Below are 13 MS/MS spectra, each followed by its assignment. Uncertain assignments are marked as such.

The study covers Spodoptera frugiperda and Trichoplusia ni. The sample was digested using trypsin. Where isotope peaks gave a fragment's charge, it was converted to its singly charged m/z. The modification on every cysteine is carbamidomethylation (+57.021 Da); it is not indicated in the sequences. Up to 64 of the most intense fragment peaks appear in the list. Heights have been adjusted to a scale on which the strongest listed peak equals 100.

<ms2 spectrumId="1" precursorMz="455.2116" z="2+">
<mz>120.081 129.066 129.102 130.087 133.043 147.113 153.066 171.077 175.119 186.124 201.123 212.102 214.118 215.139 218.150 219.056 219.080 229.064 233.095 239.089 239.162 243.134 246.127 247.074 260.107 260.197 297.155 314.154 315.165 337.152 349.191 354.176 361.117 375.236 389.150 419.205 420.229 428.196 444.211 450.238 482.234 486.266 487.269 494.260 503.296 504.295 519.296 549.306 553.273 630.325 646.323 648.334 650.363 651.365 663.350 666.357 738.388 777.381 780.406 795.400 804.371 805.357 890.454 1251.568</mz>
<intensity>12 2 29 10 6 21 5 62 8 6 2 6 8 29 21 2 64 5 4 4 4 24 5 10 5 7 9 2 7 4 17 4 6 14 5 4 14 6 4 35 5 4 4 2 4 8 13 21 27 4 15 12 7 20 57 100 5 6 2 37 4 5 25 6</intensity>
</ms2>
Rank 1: DMNVTMAK (fairly high)
Chemical formula: C36H64N10O13S2
Intensity explained: 37%
Cleavages seen: 6 of 7
Order not fixed by the main ion series: D1-M2
What each peak is: y_1-H2O = 129.102, y_1-NH3 = 130.087, y_1 = 147.113, y_2-NH3 = 201.123, y_2 = 218.150, a_2 = 219.080, b_2-H2O = 229.064, b_2 = 247.074, int. NVT-H2O = 297.155, int. NVT = 315.165, y_3 = 349.191, b_3 = 361.117, y_4 = 450.238, y_5 = 549.306, y_6-NH3 = 646.323, y_6 = 663.350

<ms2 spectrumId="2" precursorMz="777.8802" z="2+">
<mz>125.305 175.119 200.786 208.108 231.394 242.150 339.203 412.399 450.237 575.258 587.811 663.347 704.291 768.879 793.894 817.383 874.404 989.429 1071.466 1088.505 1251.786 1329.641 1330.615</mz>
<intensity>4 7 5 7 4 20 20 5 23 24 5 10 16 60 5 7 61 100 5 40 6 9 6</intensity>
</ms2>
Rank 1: not identified

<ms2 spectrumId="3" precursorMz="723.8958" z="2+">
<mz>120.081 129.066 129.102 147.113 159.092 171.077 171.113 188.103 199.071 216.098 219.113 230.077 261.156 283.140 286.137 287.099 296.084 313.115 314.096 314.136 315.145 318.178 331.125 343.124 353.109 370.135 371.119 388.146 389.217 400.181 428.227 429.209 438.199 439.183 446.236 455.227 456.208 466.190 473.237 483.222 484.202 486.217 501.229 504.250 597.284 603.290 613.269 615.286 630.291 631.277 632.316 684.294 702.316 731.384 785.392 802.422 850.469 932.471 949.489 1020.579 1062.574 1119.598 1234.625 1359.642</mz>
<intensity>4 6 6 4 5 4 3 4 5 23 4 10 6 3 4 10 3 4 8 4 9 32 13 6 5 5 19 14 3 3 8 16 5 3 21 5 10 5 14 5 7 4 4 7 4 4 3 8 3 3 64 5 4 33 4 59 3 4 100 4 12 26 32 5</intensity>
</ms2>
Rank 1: none found

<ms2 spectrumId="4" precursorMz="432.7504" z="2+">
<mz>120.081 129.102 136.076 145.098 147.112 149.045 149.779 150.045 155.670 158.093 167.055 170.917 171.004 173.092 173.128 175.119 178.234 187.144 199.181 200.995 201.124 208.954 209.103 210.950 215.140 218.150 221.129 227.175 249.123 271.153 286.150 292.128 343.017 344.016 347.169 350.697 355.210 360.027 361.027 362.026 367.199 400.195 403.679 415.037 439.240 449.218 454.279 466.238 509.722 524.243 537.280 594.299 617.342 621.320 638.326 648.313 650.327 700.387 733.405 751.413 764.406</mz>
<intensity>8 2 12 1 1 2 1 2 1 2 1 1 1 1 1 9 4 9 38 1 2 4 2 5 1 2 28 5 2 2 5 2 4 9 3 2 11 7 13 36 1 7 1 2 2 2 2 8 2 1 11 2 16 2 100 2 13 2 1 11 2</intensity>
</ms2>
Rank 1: LITAYQR (medium)
What each peak is: Imm-Y = 136.076, int. TA-CO = 145.098, y_1-NH3 = 158.093, int. TA = 173.092, y_1 = 175.119, int. IT-CO = 187.144, a_2 = 199.181, int. IT = 215.140, b_2 = 227.175, y_2-NH3 = 286.150, int. YQ = 292.128, y_6-H2O++ = 367.199, y_3-NH3 = 449.218, y_3 = 466.238, y_4 = 537.280, y_5 = 638.326, y_6-H2O = 733.405, y_6 = 751.413

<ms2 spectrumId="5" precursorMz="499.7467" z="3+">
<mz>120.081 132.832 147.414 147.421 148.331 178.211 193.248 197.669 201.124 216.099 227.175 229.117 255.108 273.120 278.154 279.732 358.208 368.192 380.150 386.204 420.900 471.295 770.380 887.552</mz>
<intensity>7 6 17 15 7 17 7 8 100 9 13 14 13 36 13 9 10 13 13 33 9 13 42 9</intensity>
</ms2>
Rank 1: unknown

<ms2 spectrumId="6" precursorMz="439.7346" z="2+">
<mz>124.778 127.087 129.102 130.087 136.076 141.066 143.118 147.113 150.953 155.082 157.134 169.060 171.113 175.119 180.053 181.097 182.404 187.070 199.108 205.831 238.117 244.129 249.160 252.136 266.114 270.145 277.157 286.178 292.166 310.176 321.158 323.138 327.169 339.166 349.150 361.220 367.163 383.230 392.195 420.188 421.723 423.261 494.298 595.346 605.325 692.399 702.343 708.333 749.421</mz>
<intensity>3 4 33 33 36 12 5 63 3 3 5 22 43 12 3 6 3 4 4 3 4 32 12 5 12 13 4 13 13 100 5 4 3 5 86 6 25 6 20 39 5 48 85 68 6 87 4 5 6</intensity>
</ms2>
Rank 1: EGPTALYK (high)
Chemical formula: C40H63N9O13
Intensity explained: 74%
Cleavages seen: 7 of 7
Order not fixed by the main ion series: none
What each peak is: int. GP-CO = 127.087, y_1-H2O = 129.102, y_1-NH3 = 130.087, Imm-Y = 136.076, y_1 = 147.113, int. GP = 155.082, b_2-H2O = 169.060, int. PT-CO = 171.113, int. PT-H2O = 181.097, b_2 = 187.070, int. PT = 199.108, int. LY-CO = 249.160, int. PTA-H2O = 252.136, b_3-H2O = 266.114, int. PTA = 270.145, int. LY = 277.157, int. TAL = 286.178, y_2-H2O = 292.166, y_2 = 310.176, int. GPTA = 327.169, b_4-H2O = 367.163, int. PTAL = 383.230, y_3 = 423.261, y_4 = 494.298, y_5 = 595.346, y_6 = 692.399, y_7 = 749.421

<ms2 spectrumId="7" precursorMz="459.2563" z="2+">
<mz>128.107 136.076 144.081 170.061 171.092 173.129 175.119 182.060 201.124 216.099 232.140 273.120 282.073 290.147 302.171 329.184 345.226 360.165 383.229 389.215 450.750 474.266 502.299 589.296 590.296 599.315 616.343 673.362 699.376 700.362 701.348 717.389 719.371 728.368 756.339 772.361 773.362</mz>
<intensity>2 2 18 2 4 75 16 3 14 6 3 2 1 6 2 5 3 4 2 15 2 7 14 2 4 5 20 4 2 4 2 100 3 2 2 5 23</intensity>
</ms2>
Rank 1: SITNLVDR (fairly high)
Chemical formula: C38H68N12O14
Intensity explained: 74%
Cleavages seen: 6 of 7
Organism: Trichoplusia ni
Order not fixed by the main ion series: S1-I2
What each peak is: a_2 = 173.129, y_1 = 175.119, b_2 = 201.124, int. TN = 216.099, y_2-NH3 = 273.120, y_2 = 290.147, b_3 = 302.171, int. ITN = 329.184, y_3 = 389.215, y_4 = 502.299, y_5-NH3 = 599.315, y_5 = 616.343, y_6-H2O = 699.376, y_6-NH3 = 700.362, y_6 = 717.389

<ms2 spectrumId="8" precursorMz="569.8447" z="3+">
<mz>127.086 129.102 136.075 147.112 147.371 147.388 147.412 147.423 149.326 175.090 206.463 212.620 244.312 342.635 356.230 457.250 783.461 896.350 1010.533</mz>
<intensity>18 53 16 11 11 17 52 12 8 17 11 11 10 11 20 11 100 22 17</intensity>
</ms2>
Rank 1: no peptide assigned

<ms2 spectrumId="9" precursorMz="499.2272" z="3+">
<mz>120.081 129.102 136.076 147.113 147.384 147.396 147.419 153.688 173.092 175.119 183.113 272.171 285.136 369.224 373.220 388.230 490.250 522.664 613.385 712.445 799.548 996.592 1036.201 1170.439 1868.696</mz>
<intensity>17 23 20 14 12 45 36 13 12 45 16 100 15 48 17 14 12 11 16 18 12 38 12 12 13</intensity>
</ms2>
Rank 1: unassigned

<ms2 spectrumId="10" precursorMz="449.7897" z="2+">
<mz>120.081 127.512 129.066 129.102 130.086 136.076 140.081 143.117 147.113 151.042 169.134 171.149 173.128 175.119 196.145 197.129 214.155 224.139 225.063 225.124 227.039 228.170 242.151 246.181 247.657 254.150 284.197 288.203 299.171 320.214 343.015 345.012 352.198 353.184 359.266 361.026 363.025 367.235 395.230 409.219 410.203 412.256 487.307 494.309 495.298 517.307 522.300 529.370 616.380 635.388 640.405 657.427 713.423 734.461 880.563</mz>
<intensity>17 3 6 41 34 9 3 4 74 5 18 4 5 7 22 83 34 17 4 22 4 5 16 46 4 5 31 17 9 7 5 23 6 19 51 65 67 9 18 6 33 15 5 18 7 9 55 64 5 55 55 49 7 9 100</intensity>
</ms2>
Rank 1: QLQGILVK (fairly high)
Chemical formula: C41H75N11O11
Intensity explained: 57%
Cleavages seen: 5 of 7
Order not fixed by the main ion series: Q1-L2, G4-I5
What each peak is: y_1-H2O = 129.102, y_1-NH3 = 130.086, y_1 = 147.113, a_2 = 214.155, b_2-H2O = 224.139, b_2-NH3 = 225.124, y_2-H2O = 228.170, b_2 = 242.151, y_2 = 246.181, int. GIL = 284.197, int. LQG = 299.171, b_3-H2O = 352.198, b_3-NH3 = 353.184, y_3 = 359.266, b_4-H2O = 409.219, b_4-NH3 = 410.203, int. LQGI = 412.256, b_5-H2O = 522.300, y_5 = 529.370, b_6-H2O = 635.388, y_6-NH3 = 640.405, y_6 = 657.427, b_7-H2O = 734.461

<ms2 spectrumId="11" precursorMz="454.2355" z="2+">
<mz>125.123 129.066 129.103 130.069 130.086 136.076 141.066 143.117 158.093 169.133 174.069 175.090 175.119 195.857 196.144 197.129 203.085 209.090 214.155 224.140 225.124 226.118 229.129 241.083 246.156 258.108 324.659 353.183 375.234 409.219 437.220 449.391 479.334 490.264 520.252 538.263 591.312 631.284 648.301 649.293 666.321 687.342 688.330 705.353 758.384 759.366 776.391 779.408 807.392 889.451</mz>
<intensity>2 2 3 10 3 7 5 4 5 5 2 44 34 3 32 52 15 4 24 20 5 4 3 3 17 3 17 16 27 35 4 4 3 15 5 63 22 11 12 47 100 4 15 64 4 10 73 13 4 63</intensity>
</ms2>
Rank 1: QLQEYAR (high)
Chemical formula: C39H62N12O13
Intensity explained: 44%
Cleavages seen: 6 of 6
Order not fixed by the main ion series: none
What each peak is: Imm-Y = 136.076, y_1-NH3 = 158.093, y_1 = 175.119, a_2 = 214.155, b_2-H2O = 224.140, b_2-NH3 = 225.124, y_2-NH3 = 229.129, y_2 = 246.156, int. QE = 258.108, y_5-H2O++ = 324.659, b_3-NH3 = 353.183, y_3 = 409.219, y_4-H2O = 520.252, y_4 = 538.263, y_5-NH3 = 649.293, y_5 = 666.321, y_6 = 779.408

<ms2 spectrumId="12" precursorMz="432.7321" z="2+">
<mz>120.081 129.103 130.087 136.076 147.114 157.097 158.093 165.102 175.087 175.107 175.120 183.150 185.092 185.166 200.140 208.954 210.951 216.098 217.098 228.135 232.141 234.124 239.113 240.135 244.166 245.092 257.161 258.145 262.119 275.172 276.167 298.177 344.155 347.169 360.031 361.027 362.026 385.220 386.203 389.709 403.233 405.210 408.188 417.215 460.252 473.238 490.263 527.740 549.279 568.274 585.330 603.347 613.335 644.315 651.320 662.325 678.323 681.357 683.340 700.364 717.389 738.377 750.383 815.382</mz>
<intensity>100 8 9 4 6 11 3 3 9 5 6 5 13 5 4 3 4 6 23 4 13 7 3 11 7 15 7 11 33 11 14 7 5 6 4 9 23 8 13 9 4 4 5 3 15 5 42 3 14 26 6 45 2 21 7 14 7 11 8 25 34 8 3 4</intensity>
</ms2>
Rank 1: FNLSQQK (high)
Chemical formula: C38H61N11O12
Intensity explained: 53%
Cleavages seen: 6 of 6
Organism: Trichoplusia ni
Order not fixed by the main ion series: none
What each peak is: Imm-F = 120.081, y_1-H2O = 129.103, y_1-NH3 = 130.087, y_1 = 147.114, int. NL-CO = 200.140, int. SQ = 216.098, int. NL = 228.135, a_2 = 234.124, b_2-NH3 = 245.092, y_2-H2O = 257.161, y_2-NH3 = 258.145, b_2 = 262.119, y_2 = 275.172, int. SQQ = 344.155, y_3-H2O = 385.220, y_3-NH3 = 386.203, y_3 = 403.233, y_4-NH3 = 473.238, y_4 = 490.263, y_5 = 603.347, y_6-NH3 = 700.364, y_6 = 717.389

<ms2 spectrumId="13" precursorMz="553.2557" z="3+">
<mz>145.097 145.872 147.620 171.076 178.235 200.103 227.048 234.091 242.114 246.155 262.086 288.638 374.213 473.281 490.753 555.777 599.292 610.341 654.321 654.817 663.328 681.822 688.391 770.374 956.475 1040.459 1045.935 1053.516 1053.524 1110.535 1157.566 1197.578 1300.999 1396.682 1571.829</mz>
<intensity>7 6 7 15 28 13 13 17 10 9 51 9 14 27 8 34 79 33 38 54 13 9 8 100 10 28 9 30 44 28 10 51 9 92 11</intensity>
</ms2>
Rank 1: TCAQSGPSVCHVQAR (high)
Chemical formula: C65H108N24O23S2
Intensity explained: 77%
Cleavages seen: 11 of 14
Organism: Trichoplusia ni
Order not fixed by the main ion series: T1-C2, S8-V9, A14-R15
What each peak is: int. AQ = 200.103, a_2 = 234.091, int. SGP = 242.114, y_2 = 246.155, b_2 = 262.086, y_3 = 374.213, y_4 = 473.281, y_10++ = 555.777, y_11++ = 599.292, y_5 = 610.341, y_12-H2O++ = 654.321, y_12-NH3++ = 654.817, y_12++ = 663.328, y_6 = 770.374, y_8 = 956.475, y_9 = 1053.524, y_10 = 1110.535, y_11 = 1197.578, y_13 = 1396.682